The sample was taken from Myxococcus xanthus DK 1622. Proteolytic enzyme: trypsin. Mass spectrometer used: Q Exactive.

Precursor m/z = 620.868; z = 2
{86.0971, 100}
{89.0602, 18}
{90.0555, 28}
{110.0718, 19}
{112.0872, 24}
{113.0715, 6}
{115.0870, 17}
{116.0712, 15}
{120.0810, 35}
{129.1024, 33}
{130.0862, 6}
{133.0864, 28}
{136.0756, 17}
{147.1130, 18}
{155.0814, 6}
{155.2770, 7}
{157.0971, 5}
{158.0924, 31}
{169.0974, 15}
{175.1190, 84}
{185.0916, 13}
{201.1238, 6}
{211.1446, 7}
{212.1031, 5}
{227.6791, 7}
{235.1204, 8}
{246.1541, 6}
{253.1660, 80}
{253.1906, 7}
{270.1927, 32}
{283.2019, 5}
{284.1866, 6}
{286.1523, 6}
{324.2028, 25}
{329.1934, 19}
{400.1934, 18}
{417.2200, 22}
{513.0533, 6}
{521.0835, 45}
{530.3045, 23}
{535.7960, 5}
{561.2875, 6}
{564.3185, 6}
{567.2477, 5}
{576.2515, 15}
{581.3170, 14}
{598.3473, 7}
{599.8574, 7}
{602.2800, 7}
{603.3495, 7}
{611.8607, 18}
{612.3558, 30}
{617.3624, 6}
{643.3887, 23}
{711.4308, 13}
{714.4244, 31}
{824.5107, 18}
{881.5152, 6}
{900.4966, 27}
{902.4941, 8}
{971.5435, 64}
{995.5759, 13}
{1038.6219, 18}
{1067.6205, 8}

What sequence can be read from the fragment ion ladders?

Precursor record: m/z 620.868 | charge 2+ | neutral mass 1239.721 Da.

The y-ion series, read from the C-terminus, with a start of 19.018 (water plus a proton):
y1 175.1190: +156.1012 = R
y2 246.1541: +71.0351 = A
y? 417.2200: +171.0659 = a gap that could be G + N
y? 530.3045: +113.0845 = L/I
y? 643.3887: +113.0842 = L/I
y? 714.4244: +71.0357 = A
y? 900.4966: +186.0722 = W
y? 971.5435: +71.0469 = A
Gap from the last y ion to MH+: 269.19 = a gap that could be L/I + R

b series from the N-terminal end, starting value H+ (1.007):
b2 270.1927: +269.1854 = a gap that could be L/I + R
b? 598.3473: +328.1546 = unidentified residues
b? 711.4308: +113.0835 = L/I
b? 824.5107: +113.0799 = L/I
b? 995.5759: +171.0652 = a gap that could be G + N
Subtract the last b ion from the whole peptide (MH+, less water): 227.14 = a gap that could be A + R, or L/I + N, or Q + V

Putting the steps together: (269.1854 Da)AWALL(171.0652 Da)AR. This is not a full sequence. Leu and Ile weigh the same, so both are written L.

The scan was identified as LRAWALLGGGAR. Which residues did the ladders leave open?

LR accounts for the 269.1854 gap (calc. 269.185).
GGG accounts for the 171.0652 gap (calc. 171.064).
Its calculated mass is 1239.720 Da, and the precursor gives 1239.721.

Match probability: 99%
Marked peaks:
imm(L/I) 86.0971
imm(R-NH3) 112.0872
y1-NH3 158.0924
y1 175.1190
y2 246.1541
b2-NH3 253.1660
b2 270.1927
y3-NH3 286.1523
b3-NH3 324.2028
y5-NH3 400.1934
y5 417.2200
y6 530.3045
y11(2+) 564.3185
b5-NH3 581.3170
b5 598.3473
precursor-H2O(2+) 611.8607
precursor-NH3(2+) 612.3558
y7 643.3887
b6 711.4308
y8 714.4244
b7 824.5107
y9 900.4966
y10 971.5435
b10 995.5759